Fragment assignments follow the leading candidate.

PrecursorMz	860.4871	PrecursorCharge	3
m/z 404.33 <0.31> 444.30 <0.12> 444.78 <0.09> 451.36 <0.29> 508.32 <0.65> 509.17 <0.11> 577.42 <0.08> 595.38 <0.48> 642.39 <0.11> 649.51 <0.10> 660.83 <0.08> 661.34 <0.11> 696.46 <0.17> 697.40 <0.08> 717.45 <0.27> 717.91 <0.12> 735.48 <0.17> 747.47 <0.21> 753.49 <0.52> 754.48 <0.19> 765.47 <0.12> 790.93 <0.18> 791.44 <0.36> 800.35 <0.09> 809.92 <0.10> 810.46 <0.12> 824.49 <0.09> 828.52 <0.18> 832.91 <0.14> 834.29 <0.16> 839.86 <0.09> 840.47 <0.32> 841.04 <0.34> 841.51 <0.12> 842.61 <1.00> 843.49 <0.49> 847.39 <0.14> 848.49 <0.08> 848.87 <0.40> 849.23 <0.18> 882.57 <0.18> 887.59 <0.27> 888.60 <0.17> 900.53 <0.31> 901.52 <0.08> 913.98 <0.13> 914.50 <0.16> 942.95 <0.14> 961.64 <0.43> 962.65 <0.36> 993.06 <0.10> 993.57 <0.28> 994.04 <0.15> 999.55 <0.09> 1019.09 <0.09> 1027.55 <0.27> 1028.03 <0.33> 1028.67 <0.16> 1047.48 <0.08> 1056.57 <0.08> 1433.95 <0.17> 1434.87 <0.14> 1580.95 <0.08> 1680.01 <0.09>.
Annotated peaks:
b1 404.33
y1 451.36
y2 508.32
y2 13C 509.17
y3-18 577.42
y3 595.38
b9^2+ 661.34
y4 696.46
y4 13C 697.40
b10^2+ 717.45
y5-18 735.48
b4 747.47
y5 753.49
y5 13C 754.48
b11^2+ 791.44
y12^2+ 809.92
b12^2+ 840.47
b5-18 842.61
b5-18 13C 843.49
y6-18 882.57
y6 900.53
y6 13C 901.52
b13^2+ 914.50
b14^2+ 942.95
b6 961.64
b15^2+ 993.06
y7 999.55
b16-18^2+ 1027.55
b10 1433.95
b10 13C 1434.87
b11 1580.95
b12 1680.01
First choice: (tmtpro)-VPFVLTPDFLFVM(ox)GTSGK(tmtpro)
Match confidence: confident, 99%
Modified residues: a TMTpro tag on the N-terminus, oxidation on M13 and a TMTpro tag on K18 | Theoretical neutral mass: 2578.4366 Da | Explained intensity: 61% | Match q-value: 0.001 | Protein: Phosphatidylinositol 4,5-bisphosphate 3-kinase catalytic subunit gamma isoform (PIK3CG, P48736) | Residues: 983-1000 | Species: Homo sapiens

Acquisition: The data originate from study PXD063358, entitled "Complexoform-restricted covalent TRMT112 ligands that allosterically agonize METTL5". Derived from Homo sapiens. Sample conditions: strain: Ramos; material: cells; extract: streptavidin enrichment of probe-labelled proteins (protein-directed ABPP); method: TMT multiplex, MS3, Orbitrap; multiplexed conditions: DMSO or competitors FWG-1A, FWG-1B, FWG-2A, FWG-2B (50 µM, 3 h) followed by alkyne probes FWG-3A, FWG-3B, FWG-4A, FWG-4B (10 µM, 1 h); fraction: 02. Digestion protease: trypsin. Which fragmentation method? CID. Low-resolution MS/MS; allow 0.5 m/z on fragment masses.